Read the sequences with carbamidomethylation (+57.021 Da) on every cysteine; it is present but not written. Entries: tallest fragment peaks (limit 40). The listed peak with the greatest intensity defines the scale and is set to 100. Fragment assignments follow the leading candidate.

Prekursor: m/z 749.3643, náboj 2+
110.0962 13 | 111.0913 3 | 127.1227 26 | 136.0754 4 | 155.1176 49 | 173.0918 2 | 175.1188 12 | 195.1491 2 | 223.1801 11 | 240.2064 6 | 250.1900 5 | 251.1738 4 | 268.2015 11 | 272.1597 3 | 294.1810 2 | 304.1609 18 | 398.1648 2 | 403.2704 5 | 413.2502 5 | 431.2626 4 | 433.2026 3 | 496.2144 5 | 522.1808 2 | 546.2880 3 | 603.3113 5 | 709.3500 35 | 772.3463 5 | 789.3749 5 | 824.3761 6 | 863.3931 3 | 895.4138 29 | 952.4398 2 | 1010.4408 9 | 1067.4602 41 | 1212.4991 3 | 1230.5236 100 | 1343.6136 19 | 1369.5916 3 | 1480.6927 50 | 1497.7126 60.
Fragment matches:
175.1188  y1 +R
304.1609  y2 +E
433.2026  y3 +E
546.2880  y4 +L
709.3500  y5 +Y
824.3761  y6 +D
789.3749  b7
952.4398  b8 +Y
772.3463  b7-NH3
1497.7126  precursor
136.0754  imm. Y
Candidate sequences:
- KLYGDPDYLEER (prob. 99%)
Chemical formula: C67H100N16O23
Calculated mass: 1496.7147 Da
Precursor error: -0.5 ppm
Cleavages seen: 6 of 11

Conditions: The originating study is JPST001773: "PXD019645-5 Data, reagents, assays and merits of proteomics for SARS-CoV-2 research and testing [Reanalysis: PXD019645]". Proteins were proteolysed with trypsin. Mass spectrometer: Orbitrap Fusion Lumos.